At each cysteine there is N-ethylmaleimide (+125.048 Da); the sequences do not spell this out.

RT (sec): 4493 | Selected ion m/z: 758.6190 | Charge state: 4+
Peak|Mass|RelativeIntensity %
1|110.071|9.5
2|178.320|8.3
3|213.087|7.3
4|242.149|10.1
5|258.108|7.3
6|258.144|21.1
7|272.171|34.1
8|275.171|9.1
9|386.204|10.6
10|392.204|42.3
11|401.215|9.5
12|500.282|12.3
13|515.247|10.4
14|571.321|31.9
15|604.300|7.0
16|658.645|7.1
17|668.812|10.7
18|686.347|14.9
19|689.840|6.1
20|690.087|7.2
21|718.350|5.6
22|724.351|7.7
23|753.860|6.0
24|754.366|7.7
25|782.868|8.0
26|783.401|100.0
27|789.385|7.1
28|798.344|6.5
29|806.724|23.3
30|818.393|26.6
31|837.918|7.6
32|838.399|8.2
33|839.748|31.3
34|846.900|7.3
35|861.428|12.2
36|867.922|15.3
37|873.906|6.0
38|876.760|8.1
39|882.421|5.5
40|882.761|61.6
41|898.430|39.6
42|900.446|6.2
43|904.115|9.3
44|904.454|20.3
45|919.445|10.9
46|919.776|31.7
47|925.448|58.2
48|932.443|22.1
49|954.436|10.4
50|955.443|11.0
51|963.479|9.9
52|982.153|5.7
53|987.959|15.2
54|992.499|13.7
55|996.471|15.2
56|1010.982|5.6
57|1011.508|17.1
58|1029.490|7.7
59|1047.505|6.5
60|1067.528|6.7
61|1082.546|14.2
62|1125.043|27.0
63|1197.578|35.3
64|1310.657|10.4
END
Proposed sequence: SGLQEVM(+15.99)MRPPDLNHLDALDPDAVEPR
Confidence in the match: low
Alternative assignments: SGLQEVMM(+15.99)RPPDLNHLDALDPDAVEPR [low]
Assigned peaks under the best match:
m/z 272.171: y2
m/z 401.215: y3
m/z 500.282: y4
m/z 571.321: y5
m/z 686.347: y6
m/z 783.401: y7
m/z 392.204: y7 2+
m/z 898.430: y8
m/z 1011.508: y9
m/z 1082.546: y10
m/z 1197.578: y11
m/z 1310.657: y12
m/z 837.918: y15 2+
m/z 992.499: y18 2+
m/z 806.724: y21 3+
m/z 839.748: y22 3+
m/z 882.761: y23 3+
m/z 925.448: y24 3+
m/z 982.153: y26 3+
m/z 258.144: b3
m/z 386.204: b4
m/z 515.247: b5
m/z 1010.982: b18 2+
m/z 1067.528: b19 2+
m/z 1125.043: b20 2+
m/z 754.366: prec-NH3 4+
m/z 213.087: internal-PD
m/z 242.149: internal-LQ
m/z 258.108: internal-QE
m/z 110.071: immonium H

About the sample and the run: Species listed for the study: Yarrowia lipolytica and Rhodotorula toruloides. Recorded for this sample: strain: IFO0880; material: cells; method: label-free data-dependent acquisition, Orbitrap Fusion Lumos. Digestion protease: trypsin. The fragmentation method was HCD.